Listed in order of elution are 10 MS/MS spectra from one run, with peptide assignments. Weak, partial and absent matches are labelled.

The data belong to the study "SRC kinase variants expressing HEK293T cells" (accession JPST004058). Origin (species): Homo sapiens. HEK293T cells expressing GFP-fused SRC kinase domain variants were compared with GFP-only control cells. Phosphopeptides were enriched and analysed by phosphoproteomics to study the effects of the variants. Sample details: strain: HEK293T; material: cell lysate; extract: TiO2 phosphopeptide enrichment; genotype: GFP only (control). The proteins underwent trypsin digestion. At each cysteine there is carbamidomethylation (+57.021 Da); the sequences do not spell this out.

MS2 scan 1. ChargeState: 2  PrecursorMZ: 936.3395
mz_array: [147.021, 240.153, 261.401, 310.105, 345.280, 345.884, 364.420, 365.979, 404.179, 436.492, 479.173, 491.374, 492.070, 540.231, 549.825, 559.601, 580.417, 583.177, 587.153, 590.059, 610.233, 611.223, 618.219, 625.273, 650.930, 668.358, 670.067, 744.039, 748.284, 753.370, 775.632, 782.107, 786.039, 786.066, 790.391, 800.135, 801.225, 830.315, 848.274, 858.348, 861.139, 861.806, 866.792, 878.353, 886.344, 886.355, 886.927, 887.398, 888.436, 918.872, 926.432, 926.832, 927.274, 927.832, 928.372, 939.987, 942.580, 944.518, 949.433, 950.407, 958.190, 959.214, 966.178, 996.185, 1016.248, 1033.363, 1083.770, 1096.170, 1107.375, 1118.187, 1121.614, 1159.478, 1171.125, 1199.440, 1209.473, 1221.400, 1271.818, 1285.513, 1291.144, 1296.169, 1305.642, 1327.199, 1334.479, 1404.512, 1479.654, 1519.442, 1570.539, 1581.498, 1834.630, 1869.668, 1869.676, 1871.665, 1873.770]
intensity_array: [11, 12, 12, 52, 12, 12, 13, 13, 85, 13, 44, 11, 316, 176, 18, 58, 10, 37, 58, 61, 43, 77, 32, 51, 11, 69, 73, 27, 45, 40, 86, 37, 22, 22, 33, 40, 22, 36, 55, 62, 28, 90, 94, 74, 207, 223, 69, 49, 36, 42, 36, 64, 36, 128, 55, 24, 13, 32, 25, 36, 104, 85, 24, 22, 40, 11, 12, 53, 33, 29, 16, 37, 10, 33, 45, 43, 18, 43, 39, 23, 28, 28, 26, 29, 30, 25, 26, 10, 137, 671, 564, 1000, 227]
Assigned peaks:
540.231 y5
926.432 y9
1285.513 y12 +EDD
587.153 b5
618.219 b6-H3PO4
848.274 b8-H3PO4
1016.248 b9-NH3
927.832 parent-NH3^2
1871.665 parent
ID: S[+79.9663]M[+15.9949]GSQEDDSGNKPSSYS, probability 70% / SM[+15.9949]GS[+79.9663]QEDDSGNKPSSYS, probability 20%
Positional isomers that this scan does not fully resolve.

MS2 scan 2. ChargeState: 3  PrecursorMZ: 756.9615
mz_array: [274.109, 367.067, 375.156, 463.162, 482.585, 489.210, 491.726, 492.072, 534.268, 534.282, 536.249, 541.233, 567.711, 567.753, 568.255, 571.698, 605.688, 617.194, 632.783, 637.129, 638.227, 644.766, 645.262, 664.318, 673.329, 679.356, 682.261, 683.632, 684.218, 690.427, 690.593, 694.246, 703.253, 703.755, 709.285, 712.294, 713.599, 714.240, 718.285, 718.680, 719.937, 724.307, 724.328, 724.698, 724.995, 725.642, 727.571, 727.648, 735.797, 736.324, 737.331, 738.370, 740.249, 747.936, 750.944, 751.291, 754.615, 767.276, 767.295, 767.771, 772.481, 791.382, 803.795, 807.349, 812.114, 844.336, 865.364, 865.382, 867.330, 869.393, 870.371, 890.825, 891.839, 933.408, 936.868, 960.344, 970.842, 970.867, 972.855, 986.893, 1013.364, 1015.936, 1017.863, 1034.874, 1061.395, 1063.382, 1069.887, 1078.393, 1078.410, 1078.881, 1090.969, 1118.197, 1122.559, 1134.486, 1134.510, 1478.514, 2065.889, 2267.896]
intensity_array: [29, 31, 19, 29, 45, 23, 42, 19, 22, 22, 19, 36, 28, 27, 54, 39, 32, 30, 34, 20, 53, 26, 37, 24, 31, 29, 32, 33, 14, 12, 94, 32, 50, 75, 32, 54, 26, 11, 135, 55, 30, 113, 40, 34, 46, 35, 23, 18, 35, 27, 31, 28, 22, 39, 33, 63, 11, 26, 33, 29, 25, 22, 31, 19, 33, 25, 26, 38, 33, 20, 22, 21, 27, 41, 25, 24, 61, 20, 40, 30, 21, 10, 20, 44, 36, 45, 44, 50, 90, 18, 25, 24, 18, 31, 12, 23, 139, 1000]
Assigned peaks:
534.268 y4
736.324 y6 +SD
865.364 y7 +E
1478.514 y12
803.795 y13^2 +K
890.825 y15^2 +SS
970.842 y16^2 +C
1034.874 y17^2 +Q
1078.393 y18^2 +S
489.210 b4
791.382 b7 +SSK
638.227 b11^2
767.276 b13^2 +EE
1069.887 y18-NH3^2
645.262 b6-H2O
694.246 b12-NH3^2
718.285 b13-H3PO4^2
724.307 parent-H3PO4^3
750.944 parent-H2O^3
751.291 parent-NH3^3
767.771 b13^2 M+1
ID: LSQCSSKDSDS[+79.9663]EESDCNIK, probability 50% / LSQCSSKDS[+79.9663]DSEESDCNIK, probability 45%
Positional isomers that this scan does not fully resolve.

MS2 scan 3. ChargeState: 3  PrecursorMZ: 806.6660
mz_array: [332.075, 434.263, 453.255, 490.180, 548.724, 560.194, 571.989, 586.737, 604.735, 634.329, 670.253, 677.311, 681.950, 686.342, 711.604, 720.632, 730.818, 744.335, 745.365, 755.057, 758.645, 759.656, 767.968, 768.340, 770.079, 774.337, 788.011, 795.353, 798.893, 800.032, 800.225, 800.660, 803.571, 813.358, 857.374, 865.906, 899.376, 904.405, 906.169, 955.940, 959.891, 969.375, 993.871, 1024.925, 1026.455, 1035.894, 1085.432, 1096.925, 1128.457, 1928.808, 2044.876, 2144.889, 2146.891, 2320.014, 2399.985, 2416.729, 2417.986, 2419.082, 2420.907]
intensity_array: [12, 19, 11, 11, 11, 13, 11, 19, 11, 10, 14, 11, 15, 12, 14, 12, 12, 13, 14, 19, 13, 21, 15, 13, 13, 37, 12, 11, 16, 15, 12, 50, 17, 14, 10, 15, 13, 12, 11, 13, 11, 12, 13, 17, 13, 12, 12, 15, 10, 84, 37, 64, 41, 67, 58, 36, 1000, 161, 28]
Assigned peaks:
434.263 y4
813.358 y14^2
1928.808 y17 +TDS
2144.889 y19 +TD
758.645 y20^3 +E
490.180 b5
586.737 b11^2
1128.457 y20-H2O^2
800.660 parent-H2O^3
2417.986 parent
ID: GSETDTDSEIHESAS[+79.9663]DKDSLSK, probability 30% / GSETDTDSEIHES[+79.9663]ASDKDSLSK, probability 25%
Positional isomers that this scan does not fully resolve.

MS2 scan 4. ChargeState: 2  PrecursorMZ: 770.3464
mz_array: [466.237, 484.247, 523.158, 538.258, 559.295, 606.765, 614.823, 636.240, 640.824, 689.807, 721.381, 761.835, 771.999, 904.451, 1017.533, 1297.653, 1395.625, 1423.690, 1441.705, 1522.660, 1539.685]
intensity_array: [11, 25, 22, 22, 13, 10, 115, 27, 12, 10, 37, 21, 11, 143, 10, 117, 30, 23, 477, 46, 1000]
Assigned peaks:
484.247 y4
904.451 y8
1017.533 y9 +L
614.823 y11^2 +PN
1395.625 y12 +S[+79.9663]
523.158 b5
636.240 b6 +L
466.237 y4-H2O
1297.653 y12-H3PO4
689.807 y12-NH3^2
538.258 b6-H3PO4
606.765 b12-H2O^2
761.835 parent-NH3^2
1539.685 parent
ID: SGS[+79.9663]PNLPHSVSSYK, probability 85%

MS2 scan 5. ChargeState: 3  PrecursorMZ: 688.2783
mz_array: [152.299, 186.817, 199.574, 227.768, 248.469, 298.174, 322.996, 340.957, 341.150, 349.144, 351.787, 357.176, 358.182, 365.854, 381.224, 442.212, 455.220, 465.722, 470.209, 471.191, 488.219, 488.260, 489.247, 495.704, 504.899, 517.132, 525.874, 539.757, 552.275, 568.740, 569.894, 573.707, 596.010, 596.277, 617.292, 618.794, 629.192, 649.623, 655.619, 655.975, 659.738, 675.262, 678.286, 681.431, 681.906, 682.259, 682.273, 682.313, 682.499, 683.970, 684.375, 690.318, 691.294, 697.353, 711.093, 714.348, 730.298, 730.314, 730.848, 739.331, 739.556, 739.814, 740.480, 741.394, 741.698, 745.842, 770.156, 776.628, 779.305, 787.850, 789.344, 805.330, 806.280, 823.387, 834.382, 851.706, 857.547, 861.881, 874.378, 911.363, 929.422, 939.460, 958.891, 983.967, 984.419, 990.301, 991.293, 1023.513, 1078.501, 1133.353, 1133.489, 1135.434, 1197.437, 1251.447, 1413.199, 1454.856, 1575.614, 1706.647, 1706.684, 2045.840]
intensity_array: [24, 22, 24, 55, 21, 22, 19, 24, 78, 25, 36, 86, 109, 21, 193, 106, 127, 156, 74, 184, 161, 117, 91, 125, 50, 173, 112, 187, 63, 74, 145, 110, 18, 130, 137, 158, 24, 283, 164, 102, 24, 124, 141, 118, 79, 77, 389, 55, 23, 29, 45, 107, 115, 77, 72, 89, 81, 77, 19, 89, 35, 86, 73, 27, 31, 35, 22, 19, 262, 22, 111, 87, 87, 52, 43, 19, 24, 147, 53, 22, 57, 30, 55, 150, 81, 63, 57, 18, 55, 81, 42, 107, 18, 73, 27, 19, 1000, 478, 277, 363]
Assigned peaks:
1135.434 y9
675.262 y11^2 +VD
1575.614 y13 +PE
1706.647 y14 +M
357.176 b3 +QDI
488.219 b4 +M
990.301 y8-NH3
739.331 y13-H3PO4^2
779.305 y13-H2O^2
958.891 y16-H2O^2
470.209 b4-H2O
471.191 b4-NH3
655.619 parent-H3PO4^3
682.273 parent-H2O^3
697.353 int(PEVDKQ)
ID: QDIMPEVDKQS[+79.9663]GS[+79.9663]PESR, probability 50% / QDIMPEVDKQSGS[+79.9663]PES[+79.9663]R, probability 25% / QDIMPEVDKQS[+79.9663]GSPES[+79.9663]R, probability 5%
Positional isomers that this scan does not fully resolve.

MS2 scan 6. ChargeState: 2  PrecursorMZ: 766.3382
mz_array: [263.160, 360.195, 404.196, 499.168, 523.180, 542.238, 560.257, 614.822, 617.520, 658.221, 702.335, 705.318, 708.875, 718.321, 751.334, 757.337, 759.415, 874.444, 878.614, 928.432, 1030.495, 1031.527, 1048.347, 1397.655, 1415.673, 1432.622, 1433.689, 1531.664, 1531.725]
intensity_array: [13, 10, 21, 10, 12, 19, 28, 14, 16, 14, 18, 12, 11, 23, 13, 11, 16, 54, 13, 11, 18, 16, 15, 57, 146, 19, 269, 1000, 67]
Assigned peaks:
404.196 y3 +PCK
658.221 y5 +SS[+79.9663]
759.415 b6
874.444 b7 +D
560.257 y5-H3PO4
1030.495 b9-H3PO4
757.337 parent-H2O^2
1531.664 parent
ID: RNFELVDSS[+79.9663]PCK, probability 60% / RNFELVDS[+79.9663]SPCK, probability 30%
Positional isomers that this scan does not fully resolve.

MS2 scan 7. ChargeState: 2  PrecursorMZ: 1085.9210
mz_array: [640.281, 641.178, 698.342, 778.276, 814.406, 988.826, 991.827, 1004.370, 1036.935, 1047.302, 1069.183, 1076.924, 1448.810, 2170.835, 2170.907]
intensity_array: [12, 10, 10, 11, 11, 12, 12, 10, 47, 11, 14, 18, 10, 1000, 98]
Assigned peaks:
1036.935 parent-H3PO4^2
1076.924 parent-H2O^2
2170.835 parent
ID: [-17.0265]-QTRS[+79.9663]SGSETEQVVDFS[+79.9663]DR, probability 5% / [-17.0265]-QTRSS[+79.9663]GSETEQVVDFS[+79.9663]DR, probability 5% / [-17.0265]-QTRSSGS[+79.9663]ETEQVVDFS[+79.9663]DR, probability 5% / [-17.0265]-QTRS[+79.9663]SGS[+79.9663]ETEQVVDFSDR, probability 5%
Positional isomers that this scan does not fully resolve.

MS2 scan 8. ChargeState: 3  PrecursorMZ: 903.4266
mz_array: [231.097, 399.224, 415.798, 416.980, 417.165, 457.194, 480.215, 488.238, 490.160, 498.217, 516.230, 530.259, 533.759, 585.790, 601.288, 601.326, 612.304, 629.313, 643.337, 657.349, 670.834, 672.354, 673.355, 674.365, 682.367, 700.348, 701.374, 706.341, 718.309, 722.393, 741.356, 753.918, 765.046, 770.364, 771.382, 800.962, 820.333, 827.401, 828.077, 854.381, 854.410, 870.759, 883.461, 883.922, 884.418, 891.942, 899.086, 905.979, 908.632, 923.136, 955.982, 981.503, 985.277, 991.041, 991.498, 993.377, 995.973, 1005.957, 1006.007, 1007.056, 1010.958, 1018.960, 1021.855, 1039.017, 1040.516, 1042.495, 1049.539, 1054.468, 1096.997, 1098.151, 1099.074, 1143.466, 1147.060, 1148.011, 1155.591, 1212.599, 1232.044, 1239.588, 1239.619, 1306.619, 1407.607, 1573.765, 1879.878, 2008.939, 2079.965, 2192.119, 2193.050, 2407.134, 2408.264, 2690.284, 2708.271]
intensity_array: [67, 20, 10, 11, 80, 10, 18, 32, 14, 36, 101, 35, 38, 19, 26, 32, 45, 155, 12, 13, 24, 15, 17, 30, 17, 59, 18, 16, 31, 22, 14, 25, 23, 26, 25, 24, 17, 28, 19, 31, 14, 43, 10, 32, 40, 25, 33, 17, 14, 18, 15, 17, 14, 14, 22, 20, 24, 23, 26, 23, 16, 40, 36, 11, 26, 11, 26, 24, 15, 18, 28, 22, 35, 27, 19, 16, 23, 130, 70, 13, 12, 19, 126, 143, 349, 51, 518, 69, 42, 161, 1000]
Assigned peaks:
673.355 y6
1879.878 y17
2008.939 y18 +E
2079.965 y19 +A
2193.050 y20 +L
2407.134 y22 +DV
1239.588 y23^2 +A
231.097 b2 +TE
417.165 b4 +AD
516.230 b5 +V
629.313 b6 +L
700.348 b7 +A
1232.044 b23^2
1212.599 y12-H3PO4
1407.607 y13-H2O
955.982 y18-H3PO4^2
995.973 y18-H2O^2
991.498 y19-H3PO4^2
498.217 b5-H2O
1054.468 b10-NH3
488.238 a5
672.354 a7
870.759 parent-H3PO4^3
2708.271 parent
399.224 int(ADVL)
ID: TEADVLAENQVLDSSAPKS[+79.9663]PSQDVK, probability 70% / TEADVLAENQVLDSS[+79.9663]APKSPSQDVK, probability 10% / TEADVLAENQVLDS[+79.9663]SAPKSPSQDVK, probability 5%
Positional isomers that this scan does not fully resolve.

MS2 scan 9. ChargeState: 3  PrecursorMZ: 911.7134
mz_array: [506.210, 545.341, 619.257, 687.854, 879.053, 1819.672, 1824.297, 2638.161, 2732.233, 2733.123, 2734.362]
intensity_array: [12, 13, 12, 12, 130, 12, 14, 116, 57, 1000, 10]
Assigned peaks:
545.341 y5
506.210 b4-H2O
619.257 b11-H3PO4^2
879.053 parent-H3PO4^3
2733.123 parent
ID: TRS[+79.9663]VEDDEEGHLICQS[+79.9663]GDVLSAR, probability 35% / T[+79.9663]RSVEDDEEGHLICQS[+79.9663]GDVLSAR, probability 20%
Positional isomers that this scan does not fully resolve.

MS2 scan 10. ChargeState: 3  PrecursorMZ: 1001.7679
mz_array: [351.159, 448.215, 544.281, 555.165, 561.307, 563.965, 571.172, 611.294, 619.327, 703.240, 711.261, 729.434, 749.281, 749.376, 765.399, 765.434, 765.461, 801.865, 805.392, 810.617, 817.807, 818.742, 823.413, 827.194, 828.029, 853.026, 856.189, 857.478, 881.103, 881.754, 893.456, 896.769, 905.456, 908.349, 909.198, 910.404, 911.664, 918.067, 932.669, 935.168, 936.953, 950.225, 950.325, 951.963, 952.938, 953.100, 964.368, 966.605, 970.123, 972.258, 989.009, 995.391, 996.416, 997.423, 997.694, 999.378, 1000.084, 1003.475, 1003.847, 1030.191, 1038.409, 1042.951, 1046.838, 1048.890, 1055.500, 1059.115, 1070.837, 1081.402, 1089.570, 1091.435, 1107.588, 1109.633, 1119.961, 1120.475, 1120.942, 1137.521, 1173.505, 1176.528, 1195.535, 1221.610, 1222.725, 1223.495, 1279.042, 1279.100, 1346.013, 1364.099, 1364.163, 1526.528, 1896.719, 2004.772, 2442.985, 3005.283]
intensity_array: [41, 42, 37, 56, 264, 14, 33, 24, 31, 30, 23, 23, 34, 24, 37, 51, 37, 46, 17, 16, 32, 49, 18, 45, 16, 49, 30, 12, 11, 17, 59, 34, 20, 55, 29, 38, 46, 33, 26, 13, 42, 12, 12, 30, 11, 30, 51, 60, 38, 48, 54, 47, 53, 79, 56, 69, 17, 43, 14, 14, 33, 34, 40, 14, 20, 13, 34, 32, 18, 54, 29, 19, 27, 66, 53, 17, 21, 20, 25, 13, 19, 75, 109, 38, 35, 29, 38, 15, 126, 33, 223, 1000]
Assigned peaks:
995.391 y8
1896.719 y16
999.378 y17^2 +T
1091.435 y19^2 +AL
1119.961 y20^2 +G
2442.985 y22 +GF
448.215 b4
561.307 b5 +L
765.399 b7 +GF
893.456 b9 +GA
1107.588 b11 +LT
1279.100 y24-H3PO4^2
544.281 b5-NH3
805.392 b8-NH3
1089.570 b11-H2O
ID: YNAVLGFGALTPTS[+79.9663]PQSSHPDS[+79.9663]PENEK, probability 40% / YNAVLGFGALTPTSPQS[+79.9663]SHPDS[+79.9663]PENEK, probability 20% / YNAVLGFGALTPTSPQSS[+79.9663]HPDS[+79.9663]PENEK, probability 20% / YNAVLGFGALTPT[+79.9663]SPQSSHPDS[+79.9663]PENEK, probability 5%
Positional isomers that this scan does not fully resolve.